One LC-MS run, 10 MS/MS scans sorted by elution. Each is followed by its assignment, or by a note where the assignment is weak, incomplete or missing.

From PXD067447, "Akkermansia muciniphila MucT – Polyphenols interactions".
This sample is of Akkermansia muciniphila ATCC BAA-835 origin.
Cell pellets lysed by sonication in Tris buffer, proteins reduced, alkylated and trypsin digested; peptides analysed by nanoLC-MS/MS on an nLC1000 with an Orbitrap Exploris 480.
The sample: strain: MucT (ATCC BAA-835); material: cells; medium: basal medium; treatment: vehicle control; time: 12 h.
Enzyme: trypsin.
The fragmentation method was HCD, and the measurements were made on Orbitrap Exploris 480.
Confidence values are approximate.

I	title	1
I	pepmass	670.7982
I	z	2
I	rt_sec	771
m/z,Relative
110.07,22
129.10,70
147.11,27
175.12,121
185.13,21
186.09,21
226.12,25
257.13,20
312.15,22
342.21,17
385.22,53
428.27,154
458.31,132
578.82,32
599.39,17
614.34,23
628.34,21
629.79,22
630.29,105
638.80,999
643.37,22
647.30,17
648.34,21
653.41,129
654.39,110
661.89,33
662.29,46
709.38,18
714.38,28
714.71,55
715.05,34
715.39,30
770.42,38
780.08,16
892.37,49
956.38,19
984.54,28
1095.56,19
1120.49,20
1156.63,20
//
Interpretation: RLDMMNSM(+15.99)GNR
Confidence: likely, 80%
Not ruled out: RLDMM(+15.99)NSMGNR, unlikely, 5%; something unlisted, unlikely, 15%
Interpreted peaks, assuming the first:
175.12  y1
385.22  b3
630.29  b5-17
638.80  p-64^2
647.30  b5
662.29  p-17^2
892.37  y8-64
956.38  y8
1120.49  y10-64

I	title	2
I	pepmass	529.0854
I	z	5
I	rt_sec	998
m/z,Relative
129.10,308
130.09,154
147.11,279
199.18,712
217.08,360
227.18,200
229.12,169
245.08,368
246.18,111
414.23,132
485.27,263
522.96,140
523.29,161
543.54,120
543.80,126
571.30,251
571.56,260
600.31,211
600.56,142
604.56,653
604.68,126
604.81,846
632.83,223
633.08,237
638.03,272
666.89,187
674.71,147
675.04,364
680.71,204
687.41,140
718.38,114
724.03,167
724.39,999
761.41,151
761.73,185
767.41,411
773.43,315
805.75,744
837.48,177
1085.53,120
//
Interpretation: ILDEMQTHKGDTTLKTRENLAVK
Confidence: confident, 99%
Not ruled out: none in contention
Interpreted peaks:
129.10  y1-18
130.09  y1-17
147.11  y1
199.18  a2
217.08  internal DT
227.18  b2
229.12  internal LD
245.08  internal DE
246.18  y2
638.03  y17^3
680.71  y18^3
687.41  y12^2
724.39  y19^3
767.41  y20^3
773.43  y14^2
805.75  y21^3
837.48  y15^2

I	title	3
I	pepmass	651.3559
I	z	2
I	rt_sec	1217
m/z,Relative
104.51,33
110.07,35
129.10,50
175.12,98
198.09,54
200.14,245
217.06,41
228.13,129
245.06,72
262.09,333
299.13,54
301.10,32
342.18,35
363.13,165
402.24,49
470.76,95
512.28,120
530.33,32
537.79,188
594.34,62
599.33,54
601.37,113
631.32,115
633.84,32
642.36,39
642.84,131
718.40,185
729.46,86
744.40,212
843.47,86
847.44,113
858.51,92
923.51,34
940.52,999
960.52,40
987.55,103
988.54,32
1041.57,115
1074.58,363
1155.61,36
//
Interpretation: NLSEEKAELLR
Confidence: confident, 99%
Not ruled out: none in contention
Interpreted peaks:
175.12  y1
200.14  a2
228.13  b2
530.33  y4
537.79  y9^2
594.34  y10^2
601.37  y5
642.84  p-17^2
729.46  y6
858.51  y7
987.55  y8
1074.58  y9

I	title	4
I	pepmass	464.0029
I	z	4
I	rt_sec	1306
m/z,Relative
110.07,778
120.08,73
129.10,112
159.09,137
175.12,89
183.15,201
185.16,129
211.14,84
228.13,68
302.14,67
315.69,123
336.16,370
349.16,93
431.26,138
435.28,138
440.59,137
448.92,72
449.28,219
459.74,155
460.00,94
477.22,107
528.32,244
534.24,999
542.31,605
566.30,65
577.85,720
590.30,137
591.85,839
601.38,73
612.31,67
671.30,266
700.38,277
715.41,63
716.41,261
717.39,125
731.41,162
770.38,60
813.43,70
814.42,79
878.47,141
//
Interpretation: RFGLRPAVWVHGQACR
Confidence: confident, 99%
Not ruled out: none in contention
Interpreted peaks:
110.07  imm H
120.08  imm F
159.09  imm W
175.12  y1
315.69  b5^2
336.16  y6^2
349.16  y3
440.59  b11^3
449.28  b8^2
459.74  p-17^4
460.00  p-17^4 M+1
477.22  y4
534.24  y5
542.31  b9^2
566.30  y15^3
591.85  b10^2
612.31  y11^2
671.30  y6
770.38  y7

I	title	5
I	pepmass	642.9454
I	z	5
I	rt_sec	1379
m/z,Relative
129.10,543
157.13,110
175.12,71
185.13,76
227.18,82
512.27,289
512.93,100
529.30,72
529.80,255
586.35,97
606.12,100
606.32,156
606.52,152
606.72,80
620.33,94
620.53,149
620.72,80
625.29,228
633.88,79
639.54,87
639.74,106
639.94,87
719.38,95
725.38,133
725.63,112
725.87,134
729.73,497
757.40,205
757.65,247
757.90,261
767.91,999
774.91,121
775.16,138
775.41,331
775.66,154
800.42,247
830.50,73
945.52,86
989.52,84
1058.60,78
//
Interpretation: LAKEQNKPDPLANEKPAEEKLLMRYER
Confidence: probable, 90%
Not ruled out: none in contention
Interpreted peaks:
157.13  a2
175.12  y1
185.13  b2
512.27  y12^3
606.12  y25^5
606.32  y25^5 M+1
606.52  y25^5 M+2
606.72  y25^5 M+3
639.54  p-17^5
639.74  p-17^5 M+1
639.94  p-17^5 M+2
719.38  y11^2
729.73  y18^3
767.91  y12^2
774.91  b14^2
800.42  y20^3

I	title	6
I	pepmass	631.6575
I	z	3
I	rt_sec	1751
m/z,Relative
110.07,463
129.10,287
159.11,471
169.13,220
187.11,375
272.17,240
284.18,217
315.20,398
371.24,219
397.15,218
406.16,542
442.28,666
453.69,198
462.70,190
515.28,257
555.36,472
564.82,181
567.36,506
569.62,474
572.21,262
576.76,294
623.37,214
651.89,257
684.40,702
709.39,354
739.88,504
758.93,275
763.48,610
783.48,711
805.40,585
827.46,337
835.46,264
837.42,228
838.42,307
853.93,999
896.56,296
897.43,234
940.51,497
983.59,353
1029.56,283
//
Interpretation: VSPMDENHSIVEIAVPR
Confidence: confident, 99%
Not ruled out: none in contention
Interpreted peaks:
110.07  imm H
159.11  a2
187.11  b2
272.17  y2
371.24  y3
442.28  y4
555.36  y5
569.62  y15^3
684.40  y6
739.88  y13^2
783.48  y7
805.40  y14^2
853.93  y15^2
896.56  y8
983.59  y9

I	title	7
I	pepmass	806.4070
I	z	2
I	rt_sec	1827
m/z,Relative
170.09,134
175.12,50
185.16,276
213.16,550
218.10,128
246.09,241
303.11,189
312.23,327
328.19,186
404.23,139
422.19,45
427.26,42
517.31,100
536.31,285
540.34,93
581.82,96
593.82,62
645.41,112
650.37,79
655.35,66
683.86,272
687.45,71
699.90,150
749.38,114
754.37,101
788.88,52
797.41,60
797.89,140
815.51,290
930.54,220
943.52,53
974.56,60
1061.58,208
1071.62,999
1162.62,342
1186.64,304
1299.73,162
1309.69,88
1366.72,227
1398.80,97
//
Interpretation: NMGFTMDGLKITQR
Confidence: confident, 99%
Not ruled out: none in contention
Interpreted peaks:
175.12  y1
218.10  a2
246.09  b2
303.11  b3
404.23  y3
517.31  y4
581.82  y10^2
645.41  y5
655.35  y11^2
683.86  y12^2
749.38  y13^2
797.89  p-17^2
815.51  y7
930.54  y8
1061.58  y9
1162.62  y10
1309.69  y11
1366.72  y12
Looks chimeric with: LVVLDPSAEGLRLTK [z=2] - b2 213.16, b3 312.23, b5 540.34, y6 687.45, y9 974.56, y10 1071.62, y11 1186.64, y12 1299.73, y13 1398.80

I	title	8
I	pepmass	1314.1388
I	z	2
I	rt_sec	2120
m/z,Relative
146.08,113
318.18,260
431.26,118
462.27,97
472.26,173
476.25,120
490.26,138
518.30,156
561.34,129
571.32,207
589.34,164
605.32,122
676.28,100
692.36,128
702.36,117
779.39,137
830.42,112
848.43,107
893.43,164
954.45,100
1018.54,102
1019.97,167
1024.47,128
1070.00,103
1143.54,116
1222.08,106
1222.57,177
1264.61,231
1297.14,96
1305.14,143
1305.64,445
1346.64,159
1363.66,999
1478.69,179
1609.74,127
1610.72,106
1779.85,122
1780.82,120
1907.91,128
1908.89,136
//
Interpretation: ALGTFVMGAGLMDPNKMNSSSSLNGK
Confidence: confident, 99%
Not ruled out: none in contention
Interpreted peaks:
318.18  y3
431.26  y4
462.27  a5
472.26  b5-18
490.26  b5
518.30  y5
561.34  a6
571.32  b6-18
589.34  b6
605.32  y6
692.36  y7
702.36  b7-18
779.39  y8
830.42  b9-18
848.43  b9
893.43  y9
954.45  y19^2
1018.54  b11
1019.97  y20^2
1024.47  y10
1222.08  y24^2
1222.57  y24^2 M+1
1264.61  b13
1305.14  p-18^2
1305.64  p-17^2
1346.64  y13-17
1363.66  y13
1478.69  y14
1609.74  y15
1779.85  y17
1907.91  y19

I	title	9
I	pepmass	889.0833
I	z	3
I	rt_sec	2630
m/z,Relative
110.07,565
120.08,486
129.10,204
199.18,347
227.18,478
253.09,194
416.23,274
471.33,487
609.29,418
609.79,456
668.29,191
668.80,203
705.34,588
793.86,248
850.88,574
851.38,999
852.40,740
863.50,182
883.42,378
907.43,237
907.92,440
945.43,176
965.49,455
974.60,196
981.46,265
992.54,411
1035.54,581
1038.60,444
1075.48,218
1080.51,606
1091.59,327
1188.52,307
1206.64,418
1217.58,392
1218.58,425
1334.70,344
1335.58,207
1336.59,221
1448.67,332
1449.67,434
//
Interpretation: RLDENTSEENFLHDLFGMTPGSR
Confidence: probable, 90%
Not ruled out: none in contention
Interpreted peaks:
110.07  imm H
120.08  imm F
253.09  internal HD
416.23  y4
609.29  y11^2
609.79  y11^2 M+1
668.29  b11^2
668.80  b11^2 M+1
705.34  y7
850.88  b14^2
851.38  b14^2 M+1
852.40  y8
883.42  p-17^3
907.43  b15^2
907.92  b15^2 M+1
945.43  b8
965.49  y9
1080.51  y10
1188.52  b10
1217.58  y11
1218.58  y11 M+1
1335.58  b11
1336.59  b11 M+1
1448.67  b12
1449.67  b12 M+1

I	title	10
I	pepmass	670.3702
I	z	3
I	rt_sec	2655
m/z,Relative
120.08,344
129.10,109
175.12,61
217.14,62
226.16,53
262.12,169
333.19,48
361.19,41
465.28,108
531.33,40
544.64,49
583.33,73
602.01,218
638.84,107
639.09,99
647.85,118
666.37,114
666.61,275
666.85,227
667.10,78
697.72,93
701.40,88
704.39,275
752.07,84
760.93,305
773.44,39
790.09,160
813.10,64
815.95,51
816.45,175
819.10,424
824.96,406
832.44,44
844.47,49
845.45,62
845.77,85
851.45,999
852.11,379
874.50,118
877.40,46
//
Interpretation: GGFVQLLEAVHEVEGIRR
Confidence: likely, 70%
Not ruled out: GGFVQLLEAVHEVEGLRR, unlikely, 20%
Interpreted peaks, assuming the first:
120.08  imm F
175.12  y1
262.12  b3
333.19  a4
361.19  b4
583.33  y10^2
638.84  y11-18^2
647.85  y11^2
704.39  y12^2
760.93  y13^2
815.95  y14-18^2
816.45  y14-17^2
824.96  y14^2
874.50  y15^2